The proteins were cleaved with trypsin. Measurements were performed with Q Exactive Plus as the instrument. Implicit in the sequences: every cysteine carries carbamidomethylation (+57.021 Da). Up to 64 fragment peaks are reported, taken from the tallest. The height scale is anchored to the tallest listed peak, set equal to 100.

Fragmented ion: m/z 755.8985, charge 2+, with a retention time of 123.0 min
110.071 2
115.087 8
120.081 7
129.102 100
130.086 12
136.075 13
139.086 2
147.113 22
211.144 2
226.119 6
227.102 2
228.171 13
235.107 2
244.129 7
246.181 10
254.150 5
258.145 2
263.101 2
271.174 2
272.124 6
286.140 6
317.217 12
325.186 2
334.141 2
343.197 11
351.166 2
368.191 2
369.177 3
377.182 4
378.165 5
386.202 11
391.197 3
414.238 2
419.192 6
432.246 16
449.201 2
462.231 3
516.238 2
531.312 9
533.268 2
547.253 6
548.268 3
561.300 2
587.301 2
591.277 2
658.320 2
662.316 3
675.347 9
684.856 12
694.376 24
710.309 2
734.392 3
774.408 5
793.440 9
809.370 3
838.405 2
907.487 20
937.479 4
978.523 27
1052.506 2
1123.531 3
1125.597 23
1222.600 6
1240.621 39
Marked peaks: 147.113 is y1, 246.181 is y2, 317.217 is y3, 432.246 is y4, 531.312 is y5, 694.376 is y6, 793.440 is y7, 907.487 is y8, 978.523 is y9, 1125.597 is y10, 1240.621 is y11, 684.856 is y12^2, 271.174 is b2, 386.202 is b3, 533.268 is b4, 129.102 is y1-H2O, 130.086 is y1-NH3, 228.171 is y2-H2O, 414.238 is y4-H2O, 1222.600 is y11-H2O, 254.150 is b2-NH3, 368.191 is b3-H2O, 369.177 is b3-NH3, 351.166 is b6-NH3^2, 115.087 is a1, 235.107 is int(DF-CO), 244.129 is int(KD), 263.101 is int(DF), 286.140 is int(VDA), 334.141 is int(DFA), 377.182 is int(NVY), 378.165 is int(YVD), 391.197 is int(KDF), 449.201 is int(YVDA), 462.231 is int(KDFA), 120.081 is imm. F, 136.075 is imm. Y
Best candidate: [Carbamyl]-VKDFANVYVDAVK
Confidence in the match: 0.85
Calculated monoisotopic mass: 1509.7827 Da
Mass error: -0.2 ppm